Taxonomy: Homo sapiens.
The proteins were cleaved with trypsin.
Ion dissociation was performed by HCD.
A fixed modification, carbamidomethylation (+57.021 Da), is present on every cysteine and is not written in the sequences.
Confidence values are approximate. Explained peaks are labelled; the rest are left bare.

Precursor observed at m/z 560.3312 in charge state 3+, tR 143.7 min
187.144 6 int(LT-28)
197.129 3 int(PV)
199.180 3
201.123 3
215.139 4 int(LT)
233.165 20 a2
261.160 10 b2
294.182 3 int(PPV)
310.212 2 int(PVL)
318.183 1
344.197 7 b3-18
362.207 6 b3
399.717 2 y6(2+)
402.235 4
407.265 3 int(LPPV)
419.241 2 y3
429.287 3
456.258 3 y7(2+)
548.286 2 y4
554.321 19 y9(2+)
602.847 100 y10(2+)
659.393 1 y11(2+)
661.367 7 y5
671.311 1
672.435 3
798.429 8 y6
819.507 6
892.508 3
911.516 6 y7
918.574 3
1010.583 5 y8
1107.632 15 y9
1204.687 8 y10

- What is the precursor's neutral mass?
  1677.972 Da. Working: subtract the proton mass 1.00728 from the m/z, then multiply by 3.

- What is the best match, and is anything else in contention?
  * FLTLPPVLHLQ[Deamidated]LMR	high